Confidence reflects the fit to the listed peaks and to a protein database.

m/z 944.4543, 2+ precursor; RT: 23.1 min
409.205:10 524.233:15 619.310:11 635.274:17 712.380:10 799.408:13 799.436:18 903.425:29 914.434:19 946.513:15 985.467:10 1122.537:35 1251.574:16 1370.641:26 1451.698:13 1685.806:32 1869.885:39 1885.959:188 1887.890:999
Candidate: TTAYSLEHADLGAGYYR (90%)
Molecular formula: C84H122N22O28
Theoretical neutral mass: 1886.8799 Da
Error: +7.5 ppm
Matched intensity: 79%
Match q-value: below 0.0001
Organism: Mus musculus
Observed mass: 1886.894 Da
Residues the ladder does not order: A3-Y4, L11-R17
Marked peaks:
799.408: y(7)
914.434: y(8)
985.467: y(9)
1122.537: y(10)
1251.574: y(11)
1451.698: y(13)
1685.806: y(15)
524.233: b(5)
903.425: b(8)
619.310: b(6)-H2O
1887.890: precursor

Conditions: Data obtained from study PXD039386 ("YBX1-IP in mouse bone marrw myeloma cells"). Source species: Mus musculus. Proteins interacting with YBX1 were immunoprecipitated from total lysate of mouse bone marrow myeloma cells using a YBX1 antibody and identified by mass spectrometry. Sample details: material: bone marrow myeloma cells; treatment: immunoprecipitation with anti-YBX1 antibody; extract: YBX1 immunoprecipitate, in-gel trypsin digest. Proteolysis was carried out with trypsin. Mass spectrometer Q Exactive HF, fragmentation CID.